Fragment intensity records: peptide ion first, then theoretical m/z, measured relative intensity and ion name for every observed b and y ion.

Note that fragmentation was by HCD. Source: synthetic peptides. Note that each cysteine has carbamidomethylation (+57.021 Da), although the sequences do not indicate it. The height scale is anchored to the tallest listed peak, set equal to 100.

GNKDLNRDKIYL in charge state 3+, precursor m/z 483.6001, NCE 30
m/z = 1041.544; I = 5; label = b9+
m/z = 1034.599; I = 3; label = y8+
m/z = 921.515; I = 4; label = y7+
m/z = 913.449; I = 4; label = b8+
m/z = 659.349; I = 36; label = b11++
m/z = 642.321; I = 4; label = b6+
m/z = 639.364; I = 76; label = y10++
m/z = 577.817; I = 88; label = b10++
m/z = 575.317; I = 70; label = y9++
m/z = 536.344; I = 4; label = y4+
m/z = 528.278; I = 4; label = b5+
m/z = 521.275; I = 58; label = b9++
m/z = 517.803; I = 38; label = y8++
m/z = 461.261; I = 8; label = y7++
m/z = 457.228; I = 11; label = b8++
m/z = 415.194; I = 22; label = b4+
m/z = 408.249; I = 3; label = y3+
m/z = 399.714; I = 3; label = b7++
m/z = 300.167; I = 4; label = b3+
m/z = 295.165; I = 100; label = y2+
m/z = 172.072; I = 26; label = b2+
m/z = 132.102; I = 68; label = y1+

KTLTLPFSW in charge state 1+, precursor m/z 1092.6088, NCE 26
m/z = 964.514; I = 3; label = y8+
m/z = 863.466; I = 3; label = y7+
m/z = 801.487; I = 15; label = b7+
m/z = 750.382; I = 4; label = y6+
m/z = 654.419; I = 3; label = b6+
m/z = 649.334; I = 14; label = y5+
m/z = 557.366; I = 100; label = b5+
m/z = 536.250; I = 45; label = y4+
m/z = 444.282; I = 5; label = b4+
m/z = 343.234; I = 3; label = b3+
m/z = 292.129; I = 3; label = y2+

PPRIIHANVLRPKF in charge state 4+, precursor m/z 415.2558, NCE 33
m/z = 944.568; I = 18; label = y8+
m/z = 873.531; I = 34; label = y7+
m/z = 759.488; I = 21; label = y6+
m/z = 660.419; I = 49; label = y5+
m/z = 577.382; I = 32; label = b5+
m/z = 547.335; I = 20; label = y4+
m/z = 541.317; I = 14; label = y9++
m/z = 520.988; I = 81; label = y13+++
m/z = 499.798; I = 7; label = b9++
m/z = 498.312; I = 9; label = b13+++
m/z = 464.298; I = 13; label = b4+
m/z = 450.264; I = 42; label = b8++
m/z = 423.263; I = 8; label = b11+++
m/z = 393.243; I = 24; label = b7++
m/z = 391.234; I = 13; label = y3+
m/z = 357.724; I = 50; label = b6++
m/z = 351.214; I = 7; label = b3+
m/z = 300.512; I = 6; label = b8+++
m/z = 294.181; I = 8; label = y2+
m/z = 289.195; I = 7; label = b5++
m/z = 166.086; I = 100; label = y1+

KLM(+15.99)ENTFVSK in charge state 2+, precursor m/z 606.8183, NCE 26
m/z = 1084.534; I = 33; label = y9+
m/z = 1066.524; I = 17; label = b9+
m/z = 979.492; I = 50; label = b8+
m/z = 971.450; I = 33; label = y8+
m/z = 880.423; I = 25; label = b7+
m/z = 824.415; I = 17; label = y7+
m/z = 733.355; I = 17; label = b6+
m/z = 695.372; I = 8; label = y6+
m/z = 542.771; I = 8; label = y9++
m/z = 333.213; I = 17; label = y3+
m/z = 242.186; I = 8; label = b2+
m/z = 234.145; I = 100; label = y2+
m/z = 147.113; I = 25; label = y1+

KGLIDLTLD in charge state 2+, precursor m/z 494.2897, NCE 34
m/z = 854.535; I = 12; label = b8+
m/z = 741.451; I = 74; label = b7+
m/z = 640.403; I = 28; label = b6+
m/z = 527.319; I = 33; label = b5+
m/z = 412.292; I = 26; label = b4+
m/z = 371.229; I = 9; label = b7++
m/z = 348.177; I = 4; label = y3+
m/z = 299.208; I = 10; label = b3+
m/z = 264.163; I = 2; label = b5++
m/z = 247.129; I = 80; label = y2+
m/z = 186.124; I = 2; label = b2+
m/z = 134.045; I = 100; label = y1+

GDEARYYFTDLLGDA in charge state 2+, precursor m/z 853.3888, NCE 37
m/z = 1331.590; I = 12; label = b11+
m/z = 1218.506; I = 100; label = b10+
m/z = 1103.479; I = 3; label = b9+
m/z = 1002.432; I = 11; label = b8+
m/z = 855.363; I = 20; label = b7+
m/z = 692.300; I = 8; label = b6+
m/z = 609.757; I = 1; label = b10++
m/z = 552.243; I = 1; label = b9++
m/z = 529.237; I = 14; label = b5+
m/z = 501.719; I = 2; label = b8++
m/z = 428.185; I = 2; label = b7++
m/z = 375.187; I = 5; label = y4+
m/z = 373.135; I = 2; label = b4+
m/z = 302.098; I = 4; label = b3+
m/z = 262.103; I = 6; label = y3+
m/z = 205.082; I = 16; label = y2+
m/z = 173.056; I = 19; label = b2+